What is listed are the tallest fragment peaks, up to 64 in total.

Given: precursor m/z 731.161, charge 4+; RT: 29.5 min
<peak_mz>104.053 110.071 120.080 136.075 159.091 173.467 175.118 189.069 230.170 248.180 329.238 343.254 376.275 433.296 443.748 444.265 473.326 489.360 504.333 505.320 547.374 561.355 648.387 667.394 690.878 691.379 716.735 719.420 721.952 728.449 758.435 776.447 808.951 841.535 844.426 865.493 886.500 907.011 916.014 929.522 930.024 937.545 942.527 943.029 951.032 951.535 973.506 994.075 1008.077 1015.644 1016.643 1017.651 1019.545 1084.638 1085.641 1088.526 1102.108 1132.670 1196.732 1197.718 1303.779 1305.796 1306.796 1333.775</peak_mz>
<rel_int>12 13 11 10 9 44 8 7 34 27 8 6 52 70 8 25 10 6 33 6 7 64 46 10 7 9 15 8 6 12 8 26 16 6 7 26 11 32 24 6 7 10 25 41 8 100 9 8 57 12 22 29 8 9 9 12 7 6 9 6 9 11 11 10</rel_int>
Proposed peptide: (tmt)-QILSGIQGVAHPGEITAIMGASGAGK(tmt) 98%
Elemental formula: C122[13C]8H219N33[15N]2O38S
Cleavages seen: 15 of 25
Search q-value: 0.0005
From protein: Uncharacterized protein (CTHT_0055120, G0SBX3)
Position in protein: 382-407
Organism: Chaetomium thermophilum
Neutral mass: 2920.615 Da
Residues whose order the peaks leave open: Q1-G5, Q7-H11, P12-E14
Fragment ions: 376.275 -> y1 +K(tmt), 433.296 -> y2 +G, 504.333 -> y3 +A, 561.355 -> y4 +G, 648.387 -> y5 +S, 719.420 -> y6 +A, 776.447 -> y7 +G, 728.449 -> b5, 841.535 -> b6 +I, 1333.775 -> b11, 667.394 -> b11 2+, 808.951 -> b14 2+ +PGE, 865.493 -> b15 2+ +I, 916.014 -> b16 2+ +T, 951.535 -> b17 2+ +A, 1008.077 -> b18 2+ +I, 1102.108 -> b20 2+ +MG, 758.435 -> y7-H2O, 907.011 -> b16-H2O 2+, 942.527 -> b17-H2O 2+, 943.029 -> b17-NH3 2+, 189.069 -> int MG, 104.053 -> imm(M), 110.071 -> imm(H), 230.170 -> whole tag

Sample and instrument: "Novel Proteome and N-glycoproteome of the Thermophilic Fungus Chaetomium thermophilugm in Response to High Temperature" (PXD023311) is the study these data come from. Biological source: Thermochaetoides thermophila. Sample conditions: strain: CGMCC 3.17990; material: mycelium; medium: CCM medium; time: 3 days growth; temperature: 30, 50 and 55 °C mixed in one TMT set; fraction: 5. The proteins were cleaved with trypsin. The peptide ions were fragmented by HCD; the mass spectrometer was Q Exactive Plus.